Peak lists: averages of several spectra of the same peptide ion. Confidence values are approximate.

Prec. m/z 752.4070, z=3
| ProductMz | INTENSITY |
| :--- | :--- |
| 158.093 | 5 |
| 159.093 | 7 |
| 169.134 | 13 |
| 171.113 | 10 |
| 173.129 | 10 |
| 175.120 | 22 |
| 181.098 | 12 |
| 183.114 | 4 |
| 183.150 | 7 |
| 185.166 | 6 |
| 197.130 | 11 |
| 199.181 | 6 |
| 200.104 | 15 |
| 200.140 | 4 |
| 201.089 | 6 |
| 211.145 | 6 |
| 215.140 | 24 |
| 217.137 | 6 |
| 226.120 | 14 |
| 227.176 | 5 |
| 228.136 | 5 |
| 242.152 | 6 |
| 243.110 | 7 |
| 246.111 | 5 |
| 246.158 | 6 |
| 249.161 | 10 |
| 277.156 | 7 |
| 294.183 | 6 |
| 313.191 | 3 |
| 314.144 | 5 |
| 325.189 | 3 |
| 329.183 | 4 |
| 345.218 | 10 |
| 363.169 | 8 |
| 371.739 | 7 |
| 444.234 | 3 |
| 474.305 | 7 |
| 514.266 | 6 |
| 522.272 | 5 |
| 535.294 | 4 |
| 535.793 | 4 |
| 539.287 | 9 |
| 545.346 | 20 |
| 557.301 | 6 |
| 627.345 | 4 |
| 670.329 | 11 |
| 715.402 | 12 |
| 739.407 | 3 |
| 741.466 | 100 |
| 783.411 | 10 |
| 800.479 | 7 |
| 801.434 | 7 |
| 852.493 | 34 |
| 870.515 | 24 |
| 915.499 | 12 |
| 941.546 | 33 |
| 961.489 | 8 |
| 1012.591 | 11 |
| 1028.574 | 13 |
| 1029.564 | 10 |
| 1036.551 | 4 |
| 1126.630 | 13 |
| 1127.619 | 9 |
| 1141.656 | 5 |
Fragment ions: {"y1-17": 158.09, "int. PV-28": 169.13, "int. VA": 171.11, "y1": 175.12, "int. PV": 197.13, "int. AE": 201.09, "int. TL": 215.14, "int. IQ": 242.15, "int. QN": 243.11, "b3": 246.11, "int. QNA": 314.14, "int. SIQ": 329.18, "y4": 474.31, "b6-18": 539.29, "y5": 545.35, "b6": 557.30, "b7-18": 670.33, "y7": 741.47, "b8-18": 783.41, "b8": 801.43, "y8-18": 852.49, "y8": 870.52, "y9": 941.55, "y10": 1012.59, "y11": 1126.63, "y11 M+1": 1127.62}
First choice: SGTPTLMISIQNAAEPVASLVR (0.99)
Modifications: none
Molecular formula: C97H167N27O32S
Theoretical neutral mass: 2254.1991 Da
Share of listed intensity explained: 61%
Bond coverage: 11 of 21
Protein: Periplasmic alpha-amylase (malS, P25718)

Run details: The sample under study is from Escherichia coli. Frag. method: HCD.